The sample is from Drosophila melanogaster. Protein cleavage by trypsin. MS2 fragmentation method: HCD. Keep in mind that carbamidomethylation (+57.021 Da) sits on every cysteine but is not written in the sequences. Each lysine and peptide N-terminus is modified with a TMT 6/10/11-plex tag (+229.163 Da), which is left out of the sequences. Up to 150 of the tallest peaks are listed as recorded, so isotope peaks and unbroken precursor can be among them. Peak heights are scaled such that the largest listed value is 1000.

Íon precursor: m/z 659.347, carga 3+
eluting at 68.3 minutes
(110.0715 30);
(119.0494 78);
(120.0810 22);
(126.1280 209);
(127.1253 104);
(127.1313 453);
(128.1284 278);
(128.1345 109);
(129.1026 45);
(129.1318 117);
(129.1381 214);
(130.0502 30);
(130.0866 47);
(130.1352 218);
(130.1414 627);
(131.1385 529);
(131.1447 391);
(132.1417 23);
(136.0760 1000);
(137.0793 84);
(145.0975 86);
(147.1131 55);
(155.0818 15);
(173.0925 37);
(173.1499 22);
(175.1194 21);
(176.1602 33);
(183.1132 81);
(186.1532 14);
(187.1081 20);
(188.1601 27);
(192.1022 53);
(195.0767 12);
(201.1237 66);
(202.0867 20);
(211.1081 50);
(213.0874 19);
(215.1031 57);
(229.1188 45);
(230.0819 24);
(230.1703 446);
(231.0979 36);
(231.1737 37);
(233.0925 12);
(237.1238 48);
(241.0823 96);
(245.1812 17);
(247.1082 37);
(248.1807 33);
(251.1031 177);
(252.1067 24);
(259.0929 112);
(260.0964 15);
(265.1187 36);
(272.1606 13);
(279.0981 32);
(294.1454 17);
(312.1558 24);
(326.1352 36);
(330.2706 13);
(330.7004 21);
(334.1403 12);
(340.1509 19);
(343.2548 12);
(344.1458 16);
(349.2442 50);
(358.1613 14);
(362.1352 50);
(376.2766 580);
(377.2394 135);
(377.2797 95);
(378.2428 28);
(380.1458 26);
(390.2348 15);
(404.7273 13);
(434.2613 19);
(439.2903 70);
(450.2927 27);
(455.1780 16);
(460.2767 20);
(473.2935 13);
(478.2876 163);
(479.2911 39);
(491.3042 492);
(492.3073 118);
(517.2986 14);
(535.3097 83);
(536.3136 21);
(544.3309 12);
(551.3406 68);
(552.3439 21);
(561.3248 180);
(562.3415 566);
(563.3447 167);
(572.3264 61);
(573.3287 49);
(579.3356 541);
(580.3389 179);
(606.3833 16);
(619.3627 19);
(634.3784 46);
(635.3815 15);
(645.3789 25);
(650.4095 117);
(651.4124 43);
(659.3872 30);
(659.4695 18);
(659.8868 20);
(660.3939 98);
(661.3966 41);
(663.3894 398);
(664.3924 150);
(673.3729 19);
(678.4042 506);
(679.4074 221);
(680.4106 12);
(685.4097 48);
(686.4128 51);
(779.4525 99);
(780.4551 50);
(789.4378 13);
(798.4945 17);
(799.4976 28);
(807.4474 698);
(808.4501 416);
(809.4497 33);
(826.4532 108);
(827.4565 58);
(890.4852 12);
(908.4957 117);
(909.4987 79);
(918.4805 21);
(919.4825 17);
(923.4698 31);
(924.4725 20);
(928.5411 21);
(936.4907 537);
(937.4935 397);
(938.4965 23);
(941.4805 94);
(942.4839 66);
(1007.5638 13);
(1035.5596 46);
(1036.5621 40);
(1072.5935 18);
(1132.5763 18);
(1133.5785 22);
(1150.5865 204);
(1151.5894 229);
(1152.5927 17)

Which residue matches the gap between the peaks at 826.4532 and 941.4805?
The peaks are 115.0273 apart, matching aspartate (D) with residue mass 115.0269.

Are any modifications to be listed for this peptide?
No modifications to list.

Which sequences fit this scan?
FTTVEEVDYTADK
Confidence: near certain, 99%

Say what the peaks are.
imm. F (120.08), tag reporter (126.13), tag reporter (127.13), tag reporter (127.13), tag reporter (128.13), tag reporter (128.13), tag reporter (129.13), tag reporter (129.14), tag reporter (130.14), tag reporter (130.14), tag reporter (131.14), tag reporter (131.14), tag reporter isotope (132.14), imm. Y (136.08), imm. Y isotope (137.08), TA-CO internal (145.10), TA-H2O internal (155.08), TA internal (173.09), TV-H2O internal (183.11), VD-CO internal (187.11), TV internal (201.12), VE-H2O internal (211.11), VD internal (215.10), VE internal (229.12), tag ion (230.17), EE-CO internal (231.10), tag ion isotope (231.17), YT-CO internal (237.12), EE-H2O internal (241.08), YT-H2O internal (247.11), DY-CO internal (251.10), DY-CO internal isotope (252.11), EE internal (259.09), EE internal isotope (260.10), YT internal (265.12), DY internal (279.10), EVD-H2O internal (326.14), VEE-H2O internal (340.15), EVD internal (344.15), a1 (349.24), VEE internal (358.16), DYT-H2O internal (362.14), y1 (376.28), b1 (377.24), y1 isotope (377.28), b1 isotope (378.24), DYT internal (380.15), y5-H2O²⁺ (404.73), a2 (450.29), b2-H2O (460.28), y2-H2O (473.29), b2 (478.29), b2 isotope (479.29), y2 (491.30), y2 isotope (492.31), y3-H2O (544.33), a3 (551.34), a3 isotope (552.34), b3-H2O (561.32), y3 (562.34), y3 isotope (563.34), b3 (579.34), b3 isotope (580.34), y4-H2O (645.38), a4 (650.41), a4 isotope (651.41), y4 (663.39), y4 isotope (664.39), b4 (678.40), b4 isotope (679.41), b4 2nd isotope (680.41), a5 (779.45), a5 isotope (780.46), b5-H2O (789.44), b5 (807.45), b5 isotope (808.45), b5 2nd isotope (809.45), y5 (826.45), y5 isotope (827.46), a6 (908.50), a6 isotope (909.50), b6-H2O (918.48), b6-H2O isotope (919.48), y6-H2O (923.47), y6-H2O isotope (924.47), b6 (936.49), b6 isotope (937.49), b6 2nd isotope (938.50), y6 (941.48), y6 isotope (942.48), a7 (1007.56), b7 (1035.56), b7 isotope (1036.56), b8-H2O (1132.58), b8-H2O isotope (1133.58), b8 (1150.59), y8-H2O (1151.59), y8-H2O isotope (1152.59)

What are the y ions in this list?
y1, y2, y3, y4, y5 and y6.